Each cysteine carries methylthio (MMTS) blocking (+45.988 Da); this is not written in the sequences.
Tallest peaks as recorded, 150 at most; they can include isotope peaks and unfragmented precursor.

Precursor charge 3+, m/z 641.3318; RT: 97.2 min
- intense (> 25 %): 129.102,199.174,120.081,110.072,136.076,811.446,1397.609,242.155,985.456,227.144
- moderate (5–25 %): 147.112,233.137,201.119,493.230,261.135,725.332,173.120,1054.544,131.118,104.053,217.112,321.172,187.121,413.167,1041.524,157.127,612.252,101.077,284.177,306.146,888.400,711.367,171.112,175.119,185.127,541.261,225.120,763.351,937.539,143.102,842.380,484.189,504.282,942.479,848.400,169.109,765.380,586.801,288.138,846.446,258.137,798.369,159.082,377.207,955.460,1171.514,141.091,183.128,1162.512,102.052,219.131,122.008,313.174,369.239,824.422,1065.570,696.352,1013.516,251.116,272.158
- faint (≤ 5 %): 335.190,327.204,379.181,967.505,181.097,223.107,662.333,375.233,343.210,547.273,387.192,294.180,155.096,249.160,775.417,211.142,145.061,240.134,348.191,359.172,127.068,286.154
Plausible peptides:
* IIGLKPEGEPYIQCTSK 99%
Modifications: only the fixed ones
Theoretical neutral mass: 1920.9689 Da
Bond coverage: 11 of 16
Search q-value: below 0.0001
From protein: Sodium/potassium-transporting ATPase subunit beta-3 (ATP1B3, P33879)
Location: 179-195
Ion assignments: {"129.102": "y1-H2O", "136.076": "Imm-Y", "1397.609": "y12", "985.456": "y8", "147.112": "y1", "493.230": "y8^2+", "725.332": "y6", "413.167": "internal PEGE", "612.252": "y5", "888.400": "y7", "763.351": "y13^2+", "937.539": "b9", "484.189": "y4", "848.400": "y15^2+", "1171.514": "y10", "335.190": "y3"}

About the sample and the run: The material is from Gallus gallus. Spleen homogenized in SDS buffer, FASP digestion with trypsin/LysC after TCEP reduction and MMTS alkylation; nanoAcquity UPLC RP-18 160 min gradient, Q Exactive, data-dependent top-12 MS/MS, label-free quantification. Conditions of this sample: strain: specific-pathogen-free White Leghorn; material: spleen; time: 4 days post-infection. Digestion: trypsin. Acquired on Q Exactive.